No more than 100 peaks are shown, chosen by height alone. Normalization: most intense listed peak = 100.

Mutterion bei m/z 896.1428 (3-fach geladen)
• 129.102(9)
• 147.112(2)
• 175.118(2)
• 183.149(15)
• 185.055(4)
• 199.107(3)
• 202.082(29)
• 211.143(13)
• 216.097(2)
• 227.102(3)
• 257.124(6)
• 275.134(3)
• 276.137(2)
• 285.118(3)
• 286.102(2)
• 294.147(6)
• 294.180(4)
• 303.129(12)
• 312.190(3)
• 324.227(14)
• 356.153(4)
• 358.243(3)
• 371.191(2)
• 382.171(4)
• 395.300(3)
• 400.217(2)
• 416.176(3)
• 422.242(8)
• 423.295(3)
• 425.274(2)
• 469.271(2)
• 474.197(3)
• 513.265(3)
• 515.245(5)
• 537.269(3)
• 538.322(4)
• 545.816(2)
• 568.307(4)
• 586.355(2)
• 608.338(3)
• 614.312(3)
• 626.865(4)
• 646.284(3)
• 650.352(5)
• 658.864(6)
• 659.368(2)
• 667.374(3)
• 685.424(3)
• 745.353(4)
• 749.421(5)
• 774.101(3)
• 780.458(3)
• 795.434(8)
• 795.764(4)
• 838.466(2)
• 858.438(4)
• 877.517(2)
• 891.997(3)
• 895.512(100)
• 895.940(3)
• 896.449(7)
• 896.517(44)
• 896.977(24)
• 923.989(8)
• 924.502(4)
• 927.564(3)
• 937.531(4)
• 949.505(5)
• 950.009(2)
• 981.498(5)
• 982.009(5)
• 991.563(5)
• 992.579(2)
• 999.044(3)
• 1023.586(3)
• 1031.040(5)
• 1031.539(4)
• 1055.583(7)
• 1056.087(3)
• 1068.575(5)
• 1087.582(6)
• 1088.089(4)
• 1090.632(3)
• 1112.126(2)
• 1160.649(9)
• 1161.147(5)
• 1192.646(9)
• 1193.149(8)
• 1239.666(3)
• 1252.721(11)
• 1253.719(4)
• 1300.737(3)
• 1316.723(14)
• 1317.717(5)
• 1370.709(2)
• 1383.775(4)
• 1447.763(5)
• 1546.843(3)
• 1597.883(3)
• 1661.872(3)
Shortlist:
1) SNTPILVDGKDVMPEVNKVLDKM(+15.99)K (high, 99%)
Formula: C116H200N30O38S2
Theoretical neutral mass: 2685.4081 Da
Matched intensity: 58%
Species: Homo sapiens
Measured neutral mass: 2685.407 Da
Stretches of unproven order: S1-N2, P4-I5, G9-K10, P14-E15
Annotation: 147.11 (y1 +K); 294.15 (y2 +M(+15.99)); 422.24 (y3 +K); 537.27 (y4 +D); 650.35 (y5 +L); 749.42 (y6 +V); 877.52 (y7 +K); 991.56 (y8 +N); 1090.63 (y9 +V); 545.82 (y9²⁺); 1316.72 (y11 +PE); 658.86 (y11²⁺); 1447.76 (y12 +M); 1546.84 (y13 +V); 1661.87 (y14 +D); 923.99 (y16²⁺ +GK); 981.50 (y17²⁺ +D); 1031.04 (y18²⁺ +V); 1087.58 (y19²⁺ +L); 1192.65 (y21²⁺ +PI); 795.43 (y21³⁺); 202.08 (b2 +SN); 303.13 (b3 +T); 513.27 (b5 +PI); 1239.67 (b12); 129.10 (y1-H2O); 276.14 (y2-H2O); 358.24 (y3-CH4SO); 586.36 (y5-CH4SO); 685.42 (y6-CH4SO); 927.56 (y8-CH4SO); 1252.72 (y11-CH4SO); 626.87 (y11-CH4SO²⁺); 892.00 (y16-CH4SO²⁺); 949.51 (y17-CH4SO²⁺); 999.04 (y18-CH4SO²⁺); 1055.58 (y19-CH4SO²⁺); 1160.65 (y21-CH4SO²⁺); 185.06 (b2-NH3); 285.12 (b3-H2O); 286.10 (b3-NH3); 382.17 (b4-H2O); 608.34 (b6-H2O); 275.13 (a3); 183.15 (PI-CO internal); 199.11 (TP internal); 211.14 (PI internal); 216.10 (NT internal); 227.10 (PE internal); 294.18 (TPI-H2O internal); 312.19 (TPI internal); 324.23 (PIL internal); 400.22 (VDGK internal); 416.18 (DGKD internal); 423.30 (PILV internal); 425.27 (TPIL internal); 538.32 (PILVD internal); 568.31 (PEVNK internal); 667.37 (PEVNKV internal); 659.37 (y11²⁺ 13C); 795.76 (y21³⁺ 13C); 950.01 (y17-CH4SO²⁺ 13C); 1031.54 (y18²⁺ 13C); 1056.09 (y19-CH4SO²⁺ 13C); 1088.09 (y19²⁺ 13C); 1161.15 (y21-CH4SO²⁺ 13C); 1193.15 (y21²⁺ 13C); 1253.72 (y11-CH4SO 13C); 1317.72 (y11 13C)

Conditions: Biological source: Homo sapiens. Protease: trypsin. Which fragmentation method? HCD.